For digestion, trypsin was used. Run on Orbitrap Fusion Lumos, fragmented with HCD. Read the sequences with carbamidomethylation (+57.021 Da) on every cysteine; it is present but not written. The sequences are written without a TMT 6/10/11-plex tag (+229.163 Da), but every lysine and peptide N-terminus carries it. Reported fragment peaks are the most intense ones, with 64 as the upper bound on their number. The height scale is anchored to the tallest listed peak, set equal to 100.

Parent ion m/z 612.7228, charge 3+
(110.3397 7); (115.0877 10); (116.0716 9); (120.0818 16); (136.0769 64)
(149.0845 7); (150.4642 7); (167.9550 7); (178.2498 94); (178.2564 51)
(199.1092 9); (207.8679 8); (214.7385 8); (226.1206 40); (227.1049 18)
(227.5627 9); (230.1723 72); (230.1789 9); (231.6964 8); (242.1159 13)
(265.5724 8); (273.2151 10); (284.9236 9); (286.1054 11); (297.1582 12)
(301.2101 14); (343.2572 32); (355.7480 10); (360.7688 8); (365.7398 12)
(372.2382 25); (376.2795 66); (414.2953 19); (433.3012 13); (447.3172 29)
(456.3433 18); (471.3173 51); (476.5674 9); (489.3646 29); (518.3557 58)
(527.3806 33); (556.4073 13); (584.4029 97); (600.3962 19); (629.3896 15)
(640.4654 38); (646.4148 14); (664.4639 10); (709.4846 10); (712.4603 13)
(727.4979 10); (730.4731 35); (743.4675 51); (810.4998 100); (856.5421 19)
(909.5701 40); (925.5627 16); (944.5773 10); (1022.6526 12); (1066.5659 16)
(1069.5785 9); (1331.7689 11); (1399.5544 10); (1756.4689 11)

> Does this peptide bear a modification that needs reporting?
No, nothing to report.

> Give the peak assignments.
intact tag (230.1723); a(1) (273.2151); int. APQ (297.1582); b(1) (301.2101); y(5)(2+) (372.2382); y(1) (376.2795); b(2) (414.2953); y(2) (447.3172); b(3) (471.3173); y(3) (518.3557); a(4) (556.4073); b(4) (584.4029); y(4)-NH3 (629.3896); y(4) (646.4148); y(5) (743.4675); b(6) (810.4998); b(7) (909.5701); b(8) (1022.6526)

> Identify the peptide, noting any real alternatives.
ALGLPEVLAPQAAK (0.99)

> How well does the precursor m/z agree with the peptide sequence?
The m/z should be 612.7168 in theory, so the error is +9.8 ppm.

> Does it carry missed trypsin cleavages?
No, none.

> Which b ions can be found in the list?
b1, b2, b3, b4, b6, b7 and b8.

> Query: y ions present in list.
y1, y2, y3, y4 and y5.